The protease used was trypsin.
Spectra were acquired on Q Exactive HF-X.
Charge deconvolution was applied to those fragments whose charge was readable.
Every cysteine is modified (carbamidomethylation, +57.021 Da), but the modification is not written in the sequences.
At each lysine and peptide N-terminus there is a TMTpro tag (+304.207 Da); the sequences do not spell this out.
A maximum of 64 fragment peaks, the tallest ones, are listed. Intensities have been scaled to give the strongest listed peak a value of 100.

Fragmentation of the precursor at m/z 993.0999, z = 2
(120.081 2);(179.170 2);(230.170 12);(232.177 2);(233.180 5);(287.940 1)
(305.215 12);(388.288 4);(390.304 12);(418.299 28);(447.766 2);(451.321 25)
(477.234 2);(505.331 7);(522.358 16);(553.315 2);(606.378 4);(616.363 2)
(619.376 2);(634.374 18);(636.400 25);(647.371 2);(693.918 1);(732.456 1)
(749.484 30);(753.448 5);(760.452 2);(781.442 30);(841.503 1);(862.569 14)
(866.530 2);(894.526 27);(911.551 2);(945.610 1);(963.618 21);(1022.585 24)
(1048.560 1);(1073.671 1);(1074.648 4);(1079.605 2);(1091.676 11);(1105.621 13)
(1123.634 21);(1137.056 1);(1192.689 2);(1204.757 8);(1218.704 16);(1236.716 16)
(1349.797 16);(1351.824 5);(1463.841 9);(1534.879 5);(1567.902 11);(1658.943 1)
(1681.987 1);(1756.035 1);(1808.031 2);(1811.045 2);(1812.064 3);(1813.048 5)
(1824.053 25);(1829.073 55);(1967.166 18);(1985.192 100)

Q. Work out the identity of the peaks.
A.
451.321  y1
522.358  y2
636.400  y3
749.484  y4
862.569  y5
963.618  y6
1091.676  y7
1204.757  y8
1351.824  y9
1567.902  y11
418.299  b1
505.331  b2
634.374  b3
781.442  b4
894.526  b5
1022.585  b6
1123.634  b7
1236.716  b8
1349.797  b9
1463.841  b10
1534.879  b11
619.376  y3-NH3
732.456  y4-NH3
945.610  y6-H2O
1073.671  y7-H2O
1074.648  y7-NH3
616.363  b3-H2O
1105.621  b7-H2O
1218.704  b8-H2O
390.304  a1
606.378  a3
753.448  a4
866.530  a5
1985.192  prec
477.234  int. SEFL
120.081  F immonium
305.215  intact tag

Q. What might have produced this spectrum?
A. ISEFLQTIINAK
Estimated confidence: 0.99
Not ruled out: none found

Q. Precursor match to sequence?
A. m/z calculated: 993.1000. Resulting error: -0.1 ppm.